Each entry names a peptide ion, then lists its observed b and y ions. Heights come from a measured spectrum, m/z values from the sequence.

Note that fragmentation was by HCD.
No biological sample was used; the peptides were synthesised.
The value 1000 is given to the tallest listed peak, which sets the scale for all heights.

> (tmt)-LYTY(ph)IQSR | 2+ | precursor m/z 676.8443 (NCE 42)
175.119 1000 y1
262.151 510 y2
343.254 980 b1
390.210 230 y3
503.294 140 y4
506.318 540 b2
607.365 690 b3
746.323 90 y5
847.371 150 y6
850.395 460 b4
963.479 130 b5
1010.434 320 y7
1091.538 60 b6

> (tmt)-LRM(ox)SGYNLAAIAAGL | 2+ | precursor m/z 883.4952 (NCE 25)
132.102 10 y1
189.123 70 y2
260.160 50 y3
331.198 70 y4
343.254 10 b1
444.282 40 y5
515.319 30 y6
534.279 20 b7²⁺
590.821 50 b8²⁺
626.339 180 b9²⁺
661.858 690 b10²⁺
718.400 770 b11²⁺
753.919 1000 b12²⁺
789.437 720 b13²⁺
817.948 310 b14²⁺
1180.635 20 b8
1251.672 30 b9
1322.709 50 b10
1435.793 40 b11
1506.830 10 b12

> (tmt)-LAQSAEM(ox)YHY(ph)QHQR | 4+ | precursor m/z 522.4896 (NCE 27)
175.119 110 y1
303.178 50 y2
343.254 240 b1
414.291 700 b2
420.166 40 y8³⁺
440.236 50 y3
463.180 70 y9³⁺
474.695 120 y6²⁺
486.859 170 y10³⁺
515.870 210 y11³⁺
542.350 490 b3
556.227 230 y7²⁺
629.382 310 b4
629.745 310 y8²⁺
694.266 760 y9²⁺
700.419 100 b5
729.785 600 y10²⁺
773.301 1000 y11²⁺
811.325 60 y5

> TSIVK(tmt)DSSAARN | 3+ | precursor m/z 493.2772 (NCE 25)
133.061 20 y1
189.087 230 b2
302.171 120 b3
360.199 40 y3
379.752 70 b5²⁺
401.239 50 b4
431.236 130 y4
437.266 40 b6²⁺
480.782 40 b7²⁺
518.268 370 y5
539.296 900 y8²⁺
588.830 1000 y9²⁺
605.300 200 y6
645.372 440 y10²⁺
673.385 20 b11²⁺
688.888 90 y11²⁺
720.327 360 y7

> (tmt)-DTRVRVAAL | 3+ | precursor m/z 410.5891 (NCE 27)
132.102 30 y1
203.139 10 y2
301.677 10 b3²⁺
345.197 540 b1
443.285 1000 y8²⁺

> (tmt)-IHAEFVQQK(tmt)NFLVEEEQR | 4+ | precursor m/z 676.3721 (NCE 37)
175.119 90 y1
240.660 280 b2²⁺
276.179 200 b3²⁺
303.178 180 y2
340.700 1000 b4²⁺
343.254 140 b1
414.234 740 b5²⁺
432.220 70 y3
463.768 110 b6²⁺
480.313 210 b2
513.973 60 b9³⁺
527.798 60 b7²⁺
551.350 80 b3
551.987 30 b10³⁺
561.263 90 y4
591.827 20 b8²⁺
601.010 50 b11³⁺
680.393 170 b4
690.305 130 y5
760.917 70 y10²⁺
770.456 20 b9²⁺
789.374 170 y6
824.946 70 y11²⁺
827.461 120 b5
888.976 100 y12²⁺
901.012 20 b11²⁺
902.458 80 y7
926.530 50 b6
938.510 50 y13²⁺
957.554 10 b12²⁺
1012.044 20 y14²⁺
1049.526 20 y8
1054.588 10 b7
1163.569 30 y9

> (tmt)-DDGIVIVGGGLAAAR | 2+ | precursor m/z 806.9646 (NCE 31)
175.119 380 y1
246.156 40 y2
317.193 50 y3
345.197 370 b1
388.230 100 y4
460.224 1000 b2
517.246 260 b3
558.336 40 y6
615.357 80 y7
630.330 550 b4
672.379 400 y8
729.398 620 b5
771.447 400 y9
842.482 450 b6
884.531 380 y10
941.551 240 b7
983.600 370 y11
998.572 60 b8
1055.593 40 b9
1096.684 40 y12
1112.615 110 b10
1153.705 530 y13
1225.699 30 b11
1268.732 190 y14
1296.736 30 b12
1367.773 20 b13
1438.810 40 b14

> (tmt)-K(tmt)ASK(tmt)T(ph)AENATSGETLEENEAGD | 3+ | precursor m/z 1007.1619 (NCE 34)
134.045 339 y1
191.066 768 y2
262.103 411 y3
329.736 125 b2²⁺
391.146 161 y4
505.189 214 y5
551.881 518 b4²⁺
587.428 429 b1
658.465 286 b2
742.428 732 b7²⁺
799.450 768 b8²⁺
834.968 607 b9²⁺
1022.040 1000 b13²⁺
1072.564 625 b14²⁺
1129.106 518 b15²⁺
1193.627 750 b16²⁺
1258.148 375 b17²⁺

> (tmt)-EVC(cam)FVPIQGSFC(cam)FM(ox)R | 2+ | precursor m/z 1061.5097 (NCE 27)
175.119 100 y1
322.154 10 y2
359.213 390 b1
458.281 320 b2
469.223 20 y3
618.312 250 b3
629.253 20 y4
765.380 410 b4
864.449 1000 b5
920.375 50 y7
961.501 20 b6
1048.434 40 y8
1074.586 70 b7
1202.644 50 b8
1258.571 270 y10
1357.639 30 y11
1664.738 20 y13

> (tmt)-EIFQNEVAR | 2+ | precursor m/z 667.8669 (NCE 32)
175.119 730 y1
246.156 100 y2
345.224 370 y3
359.213 710 b1
472.297 600 b2
474.267 80 y4
588.310 150 y5
619.365 540 b3
716.369 180 y6
747.424 600 b4
861.467 430 b5
863.437 690 y7
976.521 790 y8
990.509 1000 b6
1089.578 380 b7
1160.615 310 b8

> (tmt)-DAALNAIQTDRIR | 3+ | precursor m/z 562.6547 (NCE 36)
175.119 480 y1
222.656 1000 y3²⁺
280.169 30 y4²⁺
288.203 110 y2
330.693 40 y5²⁺
345.197 140 b1
394.722 80 y6²⁺
416.234 140 b2
444.304 150 y3
451.264 70 y7²⁺
486.783 80 y8²⁺
487.271 730 b3
543.804 50 y9²⁺
559.331 20 y4
600.355 610 b4
635.865 60 y11²⁺
660.379 70 y5
671.383 360 y12²⁺
699.881 290 b11²⁺
714.398 610 b5
756.423 130 b12²⁺
785.435 610 b6
788.437 120 y6
898.520 110 b7
901.521 30 y7
972.559 20 y8
1026.578 40 b8
1086.601 20 y9
1242.653 110 b10

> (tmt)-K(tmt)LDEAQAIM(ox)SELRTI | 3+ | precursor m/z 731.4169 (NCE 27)
233.150 80 y2
294.218 30 b1²⁺
350.760 80 b2²⁺
389.251 70 y3
408.273 1000 b3²⁺
433.226 50 y7²⁺
472.794 240 b4²⁺
489.768 30 y8²⁺
502.335 390 y4
508.313 180 b5²⁺
572.342 580 b6²⁺
607.861 680 b7²⁺
631.377 60 y5
664.403 590 b8²⁺
718.409 210 y6
737.921 250 b9²⁺
781.437 60 b10²⁺
845.958 350 b11²⁺
865.445 240 y7
902.500 90 b12²⁺
978.529 120 y8
1049.566 140 y9
1248.662 50 y11
1377.704 90 y12